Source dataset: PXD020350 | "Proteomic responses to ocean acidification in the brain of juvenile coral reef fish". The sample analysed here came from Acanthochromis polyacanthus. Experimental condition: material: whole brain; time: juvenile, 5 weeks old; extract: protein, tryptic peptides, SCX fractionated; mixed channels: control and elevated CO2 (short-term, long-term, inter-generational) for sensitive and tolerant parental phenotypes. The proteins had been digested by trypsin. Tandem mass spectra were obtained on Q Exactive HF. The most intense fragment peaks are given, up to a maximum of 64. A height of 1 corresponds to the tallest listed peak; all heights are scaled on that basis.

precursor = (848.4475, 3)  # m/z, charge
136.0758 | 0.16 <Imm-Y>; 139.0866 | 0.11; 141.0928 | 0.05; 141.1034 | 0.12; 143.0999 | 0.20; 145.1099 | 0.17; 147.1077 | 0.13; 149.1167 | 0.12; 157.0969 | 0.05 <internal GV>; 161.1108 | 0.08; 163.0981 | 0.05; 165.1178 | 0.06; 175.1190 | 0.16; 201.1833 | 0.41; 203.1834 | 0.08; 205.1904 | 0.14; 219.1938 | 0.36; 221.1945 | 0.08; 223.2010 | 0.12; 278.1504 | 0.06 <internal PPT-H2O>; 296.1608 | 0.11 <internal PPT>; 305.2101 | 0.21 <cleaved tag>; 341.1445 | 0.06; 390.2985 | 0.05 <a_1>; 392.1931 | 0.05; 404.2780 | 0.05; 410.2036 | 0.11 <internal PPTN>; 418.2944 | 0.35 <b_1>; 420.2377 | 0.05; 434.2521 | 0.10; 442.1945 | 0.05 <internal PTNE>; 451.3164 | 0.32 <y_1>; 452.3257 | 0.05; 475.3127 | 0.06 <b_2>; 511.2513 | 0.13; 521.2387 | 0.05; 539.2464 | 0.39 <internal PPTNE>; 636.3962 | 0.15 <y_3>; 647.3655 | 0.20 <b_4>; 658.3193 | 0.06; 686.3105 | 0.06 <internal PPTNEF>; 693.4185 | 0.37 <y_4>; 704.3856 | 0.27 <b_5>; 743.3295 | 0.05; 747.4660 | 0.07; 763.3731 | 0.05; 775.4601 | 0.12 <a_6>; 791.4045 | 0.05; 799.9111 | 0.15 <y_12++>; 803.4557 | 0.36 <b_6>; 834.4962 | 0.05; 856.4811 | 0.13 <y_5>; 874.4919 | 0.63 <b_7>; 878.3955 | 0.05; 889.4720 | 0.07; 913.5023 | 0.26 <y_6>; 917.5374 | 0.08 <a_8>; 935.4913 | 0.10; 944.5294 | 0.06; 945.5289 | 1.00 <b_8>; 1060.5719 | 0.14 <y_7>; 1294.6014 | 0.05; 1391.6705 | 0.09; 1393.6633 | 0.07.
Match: (+304.21)-IGGDGVAAPPTNEFGYGGQK(+304.21) - 0.99
PTMs: an iTRAQ 8-plex tag on the N-terminus and an iTRAQ 8-plex tag on K20 | Elemental formula: C99[13C]14H175N29[15N]2O35 | Calculated mass: 2542.3277 Da | Bond coverage: 13 of 19 | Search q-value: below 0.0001 | Order not fixed by the main ion series: G3-D4, P9-E13, G18-Q19